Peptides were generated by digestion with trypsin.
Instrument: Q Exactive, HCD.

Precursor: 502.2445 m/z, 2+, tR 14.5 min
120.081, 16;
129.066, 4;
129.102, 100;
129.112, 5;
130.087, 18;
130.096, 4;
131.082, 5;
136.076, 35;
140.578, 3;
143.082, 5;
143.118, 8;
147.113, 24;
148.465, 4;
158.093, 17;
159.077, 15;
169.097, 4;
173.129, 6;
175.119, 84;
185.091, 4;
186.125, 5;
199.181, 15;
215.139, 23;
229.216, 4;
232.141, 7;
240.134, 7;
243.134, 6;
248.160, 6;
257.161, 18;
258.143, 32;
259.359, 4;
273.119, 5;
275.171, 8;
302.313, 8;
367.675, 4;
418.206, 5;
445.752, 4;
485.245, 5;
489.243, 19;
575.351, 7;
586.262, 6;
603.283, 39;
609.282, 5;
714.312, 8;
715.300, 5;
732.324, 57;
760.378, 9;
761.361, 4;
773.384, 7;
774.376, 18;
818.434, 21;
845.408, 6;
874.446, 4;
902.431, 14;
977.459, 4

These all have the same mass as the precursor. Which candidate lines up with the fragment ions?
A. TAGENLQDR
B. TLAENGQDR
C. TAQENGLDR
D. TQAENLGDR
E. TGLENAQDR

Pick E, TGLENAQDR. The b and y ions that match come to 4 for A, 4 for B, 2 for C, 3 for D and 8 for E.

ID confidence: secure, 99%
Assignments: 175.12 [y1]; 418.21 [y3]; 489.24 [y4]; 603.28 [y5]; 732.32 [y6]; 845.41 [y7]; 902.43 [y8]; 159.08 [b2]; 158.09 [y1-NH3]; 273.12 [y2-NH3]; 586.26 [y5-NH3]; 714.31 [y6-H2O]; 715.30 [y6-NH3]; 131.08 [a2]; 129.11 [immonium R]